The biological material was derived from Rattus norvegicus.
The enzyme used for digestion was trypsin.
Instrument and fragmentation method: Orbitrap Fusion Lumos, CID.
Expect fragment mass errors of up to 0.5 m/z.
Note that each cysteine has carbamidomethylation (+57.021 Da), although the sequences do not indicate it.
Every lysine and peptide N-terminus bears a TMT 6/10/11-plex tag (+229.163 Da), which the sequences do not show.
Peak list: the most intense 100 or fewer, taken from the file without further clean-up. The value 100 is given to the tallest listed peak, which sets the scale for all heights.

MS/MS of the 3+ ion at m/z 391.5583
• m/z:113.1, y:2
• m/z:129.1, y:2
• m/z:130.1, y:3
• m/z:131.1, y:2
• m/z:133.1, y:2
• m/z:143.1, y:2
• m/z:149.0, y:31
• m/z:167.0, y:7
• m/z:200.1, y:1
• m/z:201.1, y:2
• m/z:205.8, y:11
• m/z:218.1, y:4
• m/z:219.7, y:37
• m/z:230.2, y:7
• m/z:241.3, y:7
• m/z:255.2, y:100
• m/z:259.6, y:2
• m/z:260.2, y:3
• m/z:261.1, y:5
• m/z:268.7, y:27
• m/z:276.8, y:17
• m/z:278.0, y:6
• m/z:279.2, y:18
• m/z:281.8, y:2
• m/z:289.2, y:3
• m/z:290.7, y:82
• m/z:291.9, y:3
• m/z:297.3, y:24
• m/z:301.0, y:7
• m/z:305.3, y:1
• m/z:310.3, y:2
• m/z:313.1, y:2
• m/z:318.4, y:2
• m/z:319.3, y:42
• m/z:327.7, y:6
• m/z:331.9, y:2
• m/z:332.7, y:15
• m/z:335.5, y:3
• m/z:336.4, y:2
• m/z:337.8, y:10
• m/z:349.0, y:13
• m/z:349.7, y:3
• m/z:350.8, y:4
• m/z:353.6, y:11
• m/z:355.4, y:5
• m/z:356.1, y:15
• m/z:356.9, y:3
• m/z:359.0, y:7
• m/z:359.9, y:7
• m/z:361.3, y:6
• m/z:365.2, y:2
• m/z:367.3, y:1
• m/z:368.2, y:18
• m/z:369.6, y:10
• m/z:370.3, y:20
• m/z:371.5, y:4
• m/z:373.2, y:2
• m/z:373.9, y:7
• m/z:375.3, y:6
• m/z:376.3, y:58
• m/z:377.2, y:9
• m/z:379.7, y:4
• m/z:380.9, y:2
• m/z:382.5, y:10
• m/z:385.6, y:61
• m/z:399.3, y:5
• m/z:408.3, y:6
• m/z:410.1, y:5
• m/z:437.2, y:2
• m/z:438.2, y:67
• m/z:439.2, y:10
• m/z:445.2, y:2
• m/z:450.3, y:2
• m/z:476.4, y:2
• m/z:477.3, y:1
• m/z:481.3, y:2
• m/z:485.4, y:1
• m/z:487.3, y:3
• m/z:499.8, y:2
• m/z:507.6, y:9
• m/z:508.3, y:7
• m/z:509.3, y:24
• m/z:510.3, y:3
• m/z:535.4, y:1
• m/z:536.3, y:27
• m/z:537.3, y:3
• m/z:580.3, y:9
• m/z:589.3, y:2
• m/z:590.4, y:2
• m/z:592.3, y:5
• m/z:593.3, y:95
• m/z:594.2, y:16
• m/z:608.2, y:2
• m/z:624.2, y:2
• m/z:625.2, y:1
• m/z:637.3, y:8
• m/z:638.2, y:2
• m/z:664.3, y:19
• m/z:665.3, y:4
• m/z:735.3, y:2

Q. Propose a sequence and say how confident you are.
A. AHAAGCK, very high, 99%

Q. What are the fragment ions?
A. y1 = 376.3, y2 = 536.3, y2(2+) = 268.7, y3 = 593.3, y3(2+) = 297.3, y4 = 664.3, y4(2+) = 332.7, y5 = 735.3, y5(2+) = 368.2, b2 = 438.2, b2(2+) = 219.7, b3 = 509.3, b3(2+) = 255.2, b4 = 580.3, b4(2+) = 290.7, b5 = 637.3, b5(2+) = 319.3, prec-H2O(3+) = 385.6, y1 M+1 = 377.2, b2 M+1 = 439.2, b3 M+1 = 510.3, y2 M+1 = 537.3, y3 M+1 = 594.2, b5 M+1 = 638.2, y4 M+1 = 665.3

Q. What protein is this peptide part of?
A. RCG54286, isoform CRA_a (C1h19orf33, A6J9Q2), residues 72 to 78.

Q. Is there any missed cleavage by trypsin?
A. None present.

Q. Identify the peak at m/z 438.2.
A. Peak m/z 438.2 -> b2: the first 2 residues (AH), charge 1+.

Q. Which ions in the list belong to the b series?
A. b2, b3, b4 and b5.